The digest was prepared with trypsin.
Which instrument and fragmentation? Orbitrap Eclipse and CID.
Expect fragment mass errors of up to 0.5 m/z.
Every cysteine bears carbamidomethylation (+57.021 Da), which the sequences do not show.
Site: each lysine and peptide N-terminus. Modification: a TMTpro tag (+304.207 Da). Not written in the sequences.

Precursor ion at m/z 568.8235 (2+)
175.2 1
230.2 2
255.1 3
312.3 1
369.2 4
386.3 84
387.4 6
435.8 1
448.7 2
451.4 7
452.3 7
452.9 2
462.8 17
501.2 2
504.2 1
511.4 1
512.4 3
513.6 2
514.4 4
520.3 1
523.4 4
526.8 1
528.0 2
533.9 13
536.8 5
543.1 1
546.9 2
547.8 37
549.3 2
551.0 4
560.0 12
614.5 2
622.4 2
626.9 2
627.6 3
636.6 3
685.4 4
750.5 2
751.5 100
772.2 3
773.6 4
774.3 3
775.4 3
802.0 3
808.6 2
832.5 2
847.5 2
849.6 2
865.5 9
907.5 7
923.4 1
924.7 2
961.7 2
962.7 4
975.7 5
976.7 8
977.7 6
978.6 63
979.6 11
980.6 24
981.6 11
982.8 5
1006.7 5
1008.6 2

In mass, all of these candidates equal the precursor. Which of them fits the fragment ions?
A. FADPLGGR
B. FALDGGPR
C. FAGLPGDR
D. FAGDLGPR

B. How many b and y ions match? 6 for A, 12 for B, 7 for C and 8 for D.

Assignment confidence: 0.99
Identified fragments: b4 at 751.5; y4 at 386.3; precursor-H2O(2+) at 560.0; b6 at 865.5; y4+i at 387.4; y4-NH3 at 369.2; y7 at 685.4; b2 at 523.4; b7 at 962.7; y2-NH3 at 255.1; b5 at 808.6; b6-H2O at 847.5; y6 at 614.5